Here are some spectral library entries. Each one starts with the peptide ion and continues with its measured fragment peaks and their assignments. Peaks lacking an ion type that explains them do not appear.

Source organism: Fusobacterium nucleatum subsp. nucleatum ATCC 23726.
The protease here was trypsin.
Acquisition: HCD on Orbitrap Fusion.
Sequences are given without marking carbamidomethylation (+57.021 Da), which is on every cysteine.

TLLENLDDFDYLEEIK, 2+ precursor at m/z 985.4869
  187.1444/999 = a2
  197.1288/165 = b2-H2O
  215.1394/973 = b2
  260.1975/162 = y2
  328.2237/167 = b3
  357.1779/218 = int(LEN)
  371.2300/112 = y3-H2O
  378.1309/99 = int(DDF)
  493.1574/107 = int(DDFD)
  518.2846/201 = y4
  554.2842/104 = b5-NH3
  631.3679/150 = y5
  794.4329/167 = y6
  909.4610/142 = y7
  1056.5271/131 = y8
  1171.5571/131 = y9
  1286.5814/246 = y10
  1399.6705/107 = y11
Probability: 99%

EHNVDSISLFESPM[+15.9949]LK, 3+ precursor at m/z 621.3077
  173.1284/594 = int(SI-CO)
  201.1233/245 = int(SI)
  245.0956/364 = int(PM[+15.9949])
  249.0984/312 = b2-H2O
  249.1234/346 = int(FE-CO)
  252.1092/152 = int(HN)
  260.1971/309 = y2
  267.1090/640 = b2
  277.1185/340 = int(FE)
  343.2343/164 = y3-CH4SO
  358.1799/186 = int(PM[+15.9949]L)
  363.1414/470 = b3-H2O
  381.1521/555 = b3
  407.2328/144 = y3
  432.6968/199 = b8-H2O^2
  434.2148/276 = y7^2
  440.2874/867 = y4-CH4SO
  462.2103/311 = b4-H2O
  480.2212/400 = b4
  504.2859/942 = y4
  527.3197/679 = y5-CH4SO
  577.2377/382 = b5-H2O
  591.3183/999 = y5
  595.2480/426 = b5
  656.3629/545 = y6-CH4SO
  664.2701/699 = b6-H2O
  682.2805/800 = b6
  702.3522/221 = y6-H2O
  720.3608/772 = y6
  777.3533/317 = b7-H2O
  795.3651/227 = b7
  803.4318/852 = y7-CH4SO
  864.3864/898 = b8-H2O
  867.4296/802 = y7
  882.3986/354 = b8
  977.4720/196 = b9-H2O
  1003.5484/206 = y9-CH4SO
Probability: 99%

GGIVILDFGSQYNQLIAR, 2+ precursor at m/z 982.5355
  171.1131/57 = int(GI)
  175.1192/214 = y1
  185.1652/164 = int(IV-CO)
  199.1809/82 = int(IL-CO)
  200.1398/169 = a3
  213.1602/154 = int(IV)
  227.1759/56 = int(IL)
  228.1347/999 = b3
  246.1566/291 = y2
  299.2084/375 = a4
  327.2036/911 = b4
  342.2034/65 = int(ILD)
  359.2411/170 = y3
  406.1735/56 = int(QYN)
  412.2930/226 = a5
  440.2879/273 = b5
  472.3257/130 = y4
  600.3851/93 = y5
  697.4009/50 = y6-NH3
  714.4279/172 = y6
  877.4920/271 = y7
  1005.5502/168 = y8
  1092.5813/314 = y9
  1132.5804/56 = y10-NH3
  1149.6035/877 = y10
  1279.6537/65 = y11-NH3
  1296.6725/802 = y11
  1394.6797/82 = y12-NH3
  1411.7003/799 = y12
  1507.7656/62 = y13-NH3
  1524.7838/617 = y13
  1637.8674/257 = y14
Probability: 99%

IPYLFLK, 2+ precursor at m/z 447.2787
  120.0809/244 = imm. F
  129.1024/380 = y1-H2O
  130.0864/323 = y1-NH3
  136.0758/231 = imm. Y
  147.1129/547 = y1
  183.1494/93 = a2
  211.1443/72 = b2
  233.1289/762 = int(PY-CO)
  233.1653/249 = int(LF-CO)
  242.1867/72 = y2-H2O
  249.1602/189 = int(YL-CO)
  260.1973/420 = y2
  261.1239/999 = int(PY)
  261.1602/327 = int(LF)
  277.1551/430 = int(YL)
  346.2129/32 = a3
  374.2081/922 = b3
  374.2427/30 = int(LFL)
  390.7372/224 = y6^2
  407.2659/427 = y3
  424.2240/309 = int(YLF)
  459.2968/24 = a4
  487.2929/28 = b4
  520.3502/348 = y4
  521.2765/292 = int(PYLF)
  537.3072/25 = int(YLFL)
  606.3659/85 = a5
  634.3610/32 = b5
  683.4134/426 = y5
  780.4661/166 = y6
Probability: 99%